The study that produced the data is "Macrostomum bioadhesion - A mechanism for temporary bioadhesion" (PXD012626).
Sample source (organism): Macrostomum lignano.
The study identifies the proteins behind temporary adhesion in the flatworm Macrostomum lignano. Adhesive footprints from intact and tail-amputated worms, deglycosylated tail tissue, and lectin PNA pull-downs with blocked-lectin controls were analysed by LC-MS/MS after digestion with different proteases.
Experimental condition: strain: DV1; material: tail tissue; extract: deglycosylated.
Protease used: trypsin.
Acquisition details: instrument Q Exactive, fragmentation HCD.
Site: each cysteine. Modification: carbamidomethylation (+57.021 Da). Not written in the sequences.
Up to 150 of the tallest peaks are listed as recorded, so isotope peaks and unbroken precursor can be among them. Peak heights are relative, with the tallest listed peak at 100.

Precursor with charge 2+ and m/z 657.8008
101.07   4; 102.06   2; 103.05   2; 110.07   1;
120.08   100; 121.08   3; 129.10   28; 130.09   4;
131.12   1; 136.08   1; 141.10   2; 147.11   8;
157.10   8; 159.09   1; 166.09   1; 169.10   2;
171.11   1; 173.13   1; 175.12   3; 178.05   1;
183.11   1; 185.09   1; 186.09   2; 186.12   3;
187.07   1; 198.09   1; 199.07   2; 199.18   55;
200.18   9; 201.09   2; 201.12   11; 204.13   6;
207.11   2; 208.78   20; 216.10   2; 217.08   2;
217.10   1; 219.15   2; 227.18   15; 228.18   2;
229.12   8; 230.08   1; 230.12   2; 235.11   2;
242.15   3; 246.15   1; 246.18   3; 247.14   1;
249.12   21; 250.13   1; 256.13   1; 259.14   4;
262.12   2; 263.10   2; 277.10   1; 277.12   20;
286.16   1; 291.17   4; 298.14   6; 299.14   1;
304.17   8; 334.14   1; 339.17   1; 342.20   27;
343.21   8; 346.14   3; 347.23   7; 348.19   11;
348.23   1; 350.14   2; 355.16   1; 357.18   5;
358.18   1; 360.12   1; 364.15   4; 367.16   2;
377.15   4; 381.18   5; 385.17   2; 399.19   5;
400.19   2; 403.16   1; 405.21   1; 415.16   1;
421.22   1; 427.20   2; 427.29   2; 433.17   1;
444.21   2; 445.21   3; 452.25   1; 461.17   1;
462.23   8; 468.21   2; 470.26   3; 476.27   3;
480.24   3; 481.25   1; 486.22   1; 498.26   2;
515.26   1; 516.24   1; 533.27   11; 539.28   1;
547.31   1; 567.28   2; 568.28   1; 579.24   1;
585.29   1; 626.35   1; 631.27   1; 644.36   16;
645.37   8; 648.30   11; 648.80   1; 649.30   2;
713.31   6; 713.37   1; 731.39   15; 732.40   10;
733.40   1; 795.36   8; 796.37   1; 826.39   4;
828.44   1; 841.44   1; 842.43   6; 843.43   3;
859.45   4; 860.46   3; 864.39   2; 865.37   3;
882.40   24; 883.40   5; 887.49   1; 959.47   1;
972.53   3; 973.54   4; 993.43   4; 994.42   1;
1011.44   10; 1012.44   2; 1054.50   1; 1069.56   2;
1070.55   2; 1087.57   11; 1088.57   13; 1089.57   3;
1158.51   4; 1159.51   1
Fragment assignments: 147.11 -> y1 +K | 204.13 -> y2 +G | 291.17 -> y3 +S | 348.19 -> y4 +G | 462.23 -> y5 +N | 533.27 -> y6 +A | 648.30 -> y7 +D | 795.36 -> y8 +F | 882.40 -> y9 +S | 1011.44 -> y10 +E | 1158.51 -> y11 +F | 157.10 -> b2 +GV | 304.17 -> b3 +F | 130.09 -> y1-NH3 | 186.12 -> y2-H2O | 445.21 -> y5-NH3 | 515.26 -> y6-H2O | 516.24 -> y6-NH3 | 631.27 -> y7-NH3 | 864.39 -> y9-H2O | 865.37 -> y9-NH3 | 993.43 -> y10-H2O | 994.42 -> y10-NH3 | 286.16 -> b3-H2O | 129.10 -> a2 | 187.07 -> internal DA | 199.07 -> internal ES-H2O | 207.11 -> internal SF-CO | 217.08 -> internal ES | 217.10 -> internal SF-H2O | 219.15 -> internal VF-CO | 235.11 -> internal SF | 247.14 -> internal VF | 249.12 -> internal FE-CO | 263.10 -> internal FD | 277.12 -> internal FE | 334.14 -> internal FDA | 346.14 -> internal FES-H2O | 350.14 -> internal SFD | 364.15 -> internal FES | 102.06 -> immonium E | 120.08 -> immonium F | 121.08 -> immonium F 13C | 250.13 -> internal FE-CO 13C | 649.30 -> y7 13C | 796.37 -> y8 13C | 883.40 -> y9 13C | 1012.44 -> y10 13C | 1159.51 -> y11 13C
Matches:
- GVFESFDANGSGK	high, 99%
PTMs: none
Chemical formula: C57H83N15O21
Error: -1.3 ppm
Intensity explained: 47%
Neutral mass: 1313.587 Da
Likely also present: LIDLQSPAETVK, charge 2, m/z 657.37; its peaks: 227.18 -> b2 | 246.18 -> y2 | 342.20 -> b3 | 347.23 -> y3 | 476.27 -> y4 | 547.31 -> y5 | 644.36 -> y6 | 731.39 -> y7 | 859.45 -> y8 | 972.53 -> y9 | 1087.57 -> y10